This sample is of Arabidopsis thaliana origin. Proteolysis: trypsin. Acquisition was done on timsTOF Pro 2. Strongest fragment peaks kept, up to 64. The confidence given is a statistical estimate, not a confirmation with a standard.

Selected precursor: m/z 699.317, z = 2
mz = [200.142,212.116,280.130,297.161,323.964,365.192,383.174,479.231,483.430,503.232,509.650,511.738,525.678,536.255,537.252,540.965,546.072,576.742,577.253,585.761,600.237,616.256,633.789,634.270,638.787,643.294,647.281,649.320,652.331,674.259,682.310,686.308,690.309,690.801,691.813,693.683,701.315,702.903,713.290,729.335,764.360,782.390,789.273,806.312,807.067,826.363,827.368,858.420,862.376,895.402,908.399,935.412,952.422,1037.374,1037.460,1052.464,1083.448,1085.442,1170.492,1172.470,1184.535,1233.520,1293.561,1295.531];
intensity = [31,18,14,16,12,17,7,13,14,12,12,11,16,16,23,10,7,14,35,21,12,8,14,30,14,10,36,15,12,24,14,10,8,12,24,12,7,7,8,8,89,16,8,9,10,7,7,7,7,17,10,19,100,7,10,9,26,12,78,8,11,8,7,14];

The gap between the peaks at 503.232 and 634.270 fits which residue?
Subtraction gives 131.038, which matches the residue mass of methionine (M) (131.040).

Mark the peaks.
952.422 y9, 764.360 y7, 1170.492 y11, 200.142 a2, 634.270 b6, 1083.448 y10, 585.761 y11^2+, 935.412 y9-NH3, 365.192 y3, 895.402 y8, 297.161 b3-H2O, 536.255 y5, 633.789 y12-NH3^2+, 576.742 y11-H2O^2+, 479.231 y4, 503.232 b5, 690.801 prec-NH3^2+, 1233.520 b12-H2O, 616.256 b6-H2O, 690.309 prec-H2O^2+, 862.376 b8

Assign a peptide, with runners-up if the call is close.
NLSMGMN[+0.9840]LGNMSK - high, 95%

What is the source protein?
Proliferating cellular nuclear antigen 1 (PCNA, Q9M7Q7), residues 65 to 77 (shared; other genes: 1).

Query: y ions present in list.
y3, y4, y5, y7, y8, y9, y10 and y11.

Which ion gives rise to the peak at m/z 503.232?
You are looking at b5 at m/z 503.232, which corresponds to the first 5 residues (NLSMG), charge 1+.

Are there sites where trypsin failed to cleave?
No.